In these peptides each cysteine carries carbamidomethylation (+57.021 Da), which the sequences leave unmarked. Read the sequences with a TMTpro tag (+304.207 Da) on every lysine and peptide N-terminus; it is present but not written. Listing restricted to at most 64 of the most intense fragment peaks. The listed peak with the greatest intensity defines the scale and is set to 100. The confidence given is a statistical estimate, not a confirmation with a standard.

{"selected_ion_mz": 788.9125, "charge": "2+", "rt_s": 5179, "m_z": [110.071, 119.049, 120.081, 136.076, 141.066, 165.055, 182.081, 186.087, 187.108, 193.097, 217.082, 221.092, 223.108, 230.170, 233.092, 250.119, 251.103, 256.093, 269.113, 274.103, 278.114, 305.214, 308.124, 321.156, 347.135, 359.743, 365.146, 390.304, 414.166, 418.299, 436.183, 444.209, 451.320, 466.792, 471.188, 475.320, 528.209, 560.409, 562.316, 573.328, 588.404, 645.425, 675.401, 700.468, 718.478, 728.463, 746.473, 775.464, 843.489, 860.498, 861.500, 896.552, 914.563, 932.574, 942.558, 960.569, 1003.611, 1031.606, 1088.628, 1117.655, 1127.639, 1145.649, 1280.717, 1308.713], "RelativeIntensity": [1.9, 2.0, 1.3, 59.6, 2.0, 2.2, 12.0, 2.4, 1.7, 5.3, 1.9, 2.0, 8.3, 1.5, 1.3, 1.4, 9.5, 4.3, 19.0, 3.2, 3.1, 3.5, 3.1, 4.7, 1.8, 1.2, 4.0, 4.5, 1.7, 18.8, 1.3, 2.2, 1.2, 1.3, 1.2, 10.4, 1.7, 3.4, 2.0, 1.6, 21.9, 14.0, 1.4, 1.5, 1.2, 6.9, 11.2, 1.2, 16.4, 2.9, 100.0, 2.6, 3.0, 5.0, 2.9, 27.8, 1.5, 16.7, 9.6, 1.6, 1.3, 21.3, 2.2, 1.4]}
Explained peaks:
182.081 → y1
269.113 → y2
418.299 → b1
475.320 → b2
588.404 → b3
645.425 → b4
746.473 → b5
861.500 → b6
960.569 → b7
1031.606 → b8
1088.628 → b9
1145.649 → b10
1308.713 → b11
251.103 → y2-H2O
414.166 → y3-H2O
471.188 → y4-H2O
528.209 → y5-H2O
728.463 → b5-H2O
843.489 → b6-H2O
942.558 → b7-H2O
1127.639 → b10-H2O
390.304 → a1
560.409 → a3
718.478 → a5
932.574 → a7
1003.611 → a8
1117.655 → a10
1280.717 → a11
186.087 → internal-AGG
193.097 → internal-GY-CO
217.082 → internal-TD
221.092 → internal-GY
256.093 → internal-GTD-H2O
274.103 → internal-GTD
278.114 → internal-GGY
308.124 → internal-GYS
365.146 → internal-GGYS
136.076 → imm(Y)
305.214 → whole tag
Suggested sequence: IGLGTDVAGGYSY
Probability correct: 99%
Calculated monoisotopic mass: 1575.8105 Da; Backbone bonds with an ion: 12 of 12; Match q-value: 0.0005; Protein match: Guanine deaminase (Gda, Q9WTT6); Protein's organism: Rattus norvegicus; Termini: one end was not made by the enzyme; Order not shown by the fragments: none

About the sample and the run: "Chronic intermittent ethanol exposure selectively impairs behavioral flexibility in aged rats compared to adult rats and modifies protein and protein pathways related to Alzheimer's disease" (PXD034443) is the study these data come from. Species of origin: Rattus norvegicus. Sample conditions: material: hippocampus; time: aged (70 weeks old at start); tmt mix: ethanol gavage and water gavage rats; fraction: 3. Digestion of the proteins employed trypsin. Mass spectrometer used: Q Exactive HF.